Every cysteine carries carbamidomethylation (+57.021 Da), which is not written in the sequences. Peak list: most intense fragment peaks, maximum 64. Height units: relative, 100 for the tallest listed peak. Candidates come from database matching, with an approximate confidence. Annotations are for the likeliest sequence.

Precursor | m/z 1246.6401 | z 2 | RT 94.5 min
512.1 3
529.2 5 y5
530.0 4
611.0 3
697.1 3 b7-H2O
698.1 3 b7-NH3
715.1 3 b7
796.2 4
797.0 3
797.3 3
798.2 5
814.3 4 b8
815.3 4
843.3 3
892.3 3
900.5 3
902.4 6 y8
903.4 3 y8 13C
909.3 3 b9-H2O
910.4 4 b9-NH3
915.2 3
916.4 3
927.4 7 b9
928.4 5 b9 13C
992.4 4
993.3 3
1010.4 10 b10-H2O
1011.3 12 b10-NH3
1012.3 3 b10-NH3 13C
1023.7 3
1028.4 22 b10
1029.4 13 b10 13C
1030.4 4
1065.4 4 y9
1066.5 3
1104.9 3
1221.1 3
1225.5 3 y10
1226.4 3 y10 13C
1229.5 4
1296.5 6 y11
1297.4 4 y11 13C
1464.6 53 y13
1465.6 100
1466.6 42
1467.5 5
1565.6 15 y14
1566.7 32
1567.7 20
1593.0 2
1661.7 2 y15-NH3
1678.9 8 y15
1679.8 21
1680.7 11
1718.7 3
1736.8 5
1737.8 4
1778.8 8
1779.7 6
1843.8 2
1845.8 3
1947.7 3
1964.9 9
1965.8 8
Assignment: GQEATDIVLTPAACYPLYPTIAK, probable, 90%
Molecular formula: C113H178N26O35S
Precursor error: -0.5 ppm
Backbone bonds with an ion: 9 of 22
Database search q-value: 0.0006
Observed mass: 2491.266 Da

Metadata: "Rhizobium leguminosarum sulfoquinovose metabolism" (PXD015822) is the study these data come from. The sample was prepared from Rhizobium cf. leguminosarum. Whole-cell lysates in SDS buffer, acetone precipitation, urea/thiourea resuspension, TCEP reduction, chloroacetamide alkylation, overnight trypsin digestion, C18 StageTip cleanup; label-free DDA on LTQ Orbitrap Elite. Conditions of this sample: material: whole cell lysate; treatment: sulfoquinovose. Protease for the digest: trypsin. Note that the data were acquired on LTQ Orbitrap Elite with CID fragmentation. Fragments were measured at unit resolution, so match them within 0.5 m/z.